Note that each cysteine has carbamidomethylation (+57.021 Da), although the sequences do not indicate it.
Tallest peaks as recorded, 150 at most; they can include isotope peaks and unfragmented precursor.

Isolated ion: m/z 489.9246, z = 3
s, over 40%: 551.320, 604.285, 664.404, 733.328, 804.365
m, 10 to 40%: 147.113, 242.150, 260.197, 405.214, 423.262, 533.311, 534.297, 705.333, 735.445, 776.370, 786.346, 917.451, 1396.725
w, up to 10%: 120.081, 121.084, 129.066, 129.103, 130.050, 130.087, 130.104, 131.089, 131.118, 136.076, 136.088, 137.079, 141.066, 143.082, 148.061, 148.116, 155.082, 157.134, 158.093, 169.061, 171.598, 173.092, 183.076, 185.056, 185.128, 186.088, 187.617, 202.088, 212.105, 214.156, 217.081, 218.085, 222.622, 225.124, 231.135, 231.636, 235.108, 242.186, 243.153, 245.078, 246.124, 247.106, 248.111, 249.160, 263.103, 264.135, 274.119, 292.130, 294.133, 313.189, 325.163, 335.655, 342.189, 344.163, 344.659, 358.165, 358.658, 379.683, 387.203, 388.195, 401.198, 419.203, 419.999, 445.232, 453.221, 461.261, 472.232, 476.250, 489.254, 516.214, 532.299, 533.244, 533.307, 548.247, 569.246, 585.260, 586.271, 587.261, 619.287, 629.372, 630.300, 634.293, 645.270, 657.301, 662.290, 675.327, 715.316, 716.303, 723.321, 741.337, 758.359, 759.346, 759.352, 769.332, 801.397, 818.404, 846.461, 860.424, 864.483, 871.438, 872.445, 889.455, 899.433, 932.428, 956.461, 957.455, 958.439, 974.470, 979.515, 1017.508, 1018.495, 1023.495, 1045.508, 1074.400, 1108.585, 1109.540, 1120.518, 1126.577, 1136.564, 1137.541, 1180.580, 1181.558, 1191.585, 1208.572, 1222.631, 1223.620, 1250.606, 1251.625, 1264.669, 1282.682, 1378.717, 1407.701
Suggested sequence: ANRFDEAIQYLK
Match confidence: confident, 99%
Other candidates: nothing close
Molecular formula: C66H102N18O20
Theoretical neutral mass: 1466.7518 Da
Error: +0.1 ppm
Intensity explained: 84%
Bond coverage: 11 of 11
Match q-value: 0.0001
Taxon: Trichoplusia ni
Neutral mass: 1466.752 Da
Order not fixed by the main ion series: none
What each peak is: 120.08 immonium F; 121.08 immonium F isotope; 129.10 y1-H2O; 130.09 y1-NH3; 130.10 y1-H2O isotope; 131.09 y1-NH3 isotope; 136.08 immonium Y; 137.08 immonium Y isotope; 147.11 y1; 148.12 y1 isotope; 157.13 int. AI-CO; 158.09 a2; 169.06 b2-NH3; 171.60 b3++; 185.13 int. AI; 186.09 b2; 214.16 int. IQ-CO; 217.08 int. DE-CO; 218.09 int. DE-CO isotope; 235.11 int. FD-CO; 242.15 int. IQ; 242.19 y2-H2O; 243.15 int. IQ isotope; 245.08 int. DE; 260.20 y2; 263.10 int. FD; 264.14 int. QY-CO; 292.13 int. QY; 294.13 b5-NH3++; 313.19 int. AIQ; 325.16 b3-NH3; 342.19 b3; 358.17 b6-H2O++; 358.66 b6-NH3++; 405.21 int. IQY; 419.20 int. RFD; 423.26 y3; 472.23 b4-NH3; 476.25 int. AIQY; 533.24 int. NRFD; 533.31 y4-H2O; 534.30 y4-NH3; 548.25 int. RFDE; 551.32 y4; 586.27 b5-H2O; 587.26 b5-NH3; 604.29 b5; 664.40 y5; 705.33 a6; 715.32 b6-H2O; 716.30 b6-NH3; 733.33 b6; 735.45 y6; 776.37 a7; 804.37 b7; 864.48 y7; 889.46 a8; 899.43 b8-H2O; 917.45 b8; 979.52 y8; 1017.51 a9; 1045.51 b9; 1126.58 y9; 1180.58 a10; 1208.57 b10; 1264.67 y10-H2O; 1282.68 y10; 1378.72 y11-H2O; 1396.73 y11

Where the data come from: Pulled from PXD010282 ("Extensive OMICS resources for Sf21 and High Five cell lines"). The study's record names Spodoptera frugiperda and Trichoplusia ni. Recorded for this sample: strain: High Five; material: cells; extract: tryptic peptides, high pH reversed-phase prefractionated; method: MaxQuant Andromeda peak list, HCD FTMS. The peptides come from proteins digested with trypsin. Where isotope peaks gave a fragment's charge, it was converted to its singly charged m/z.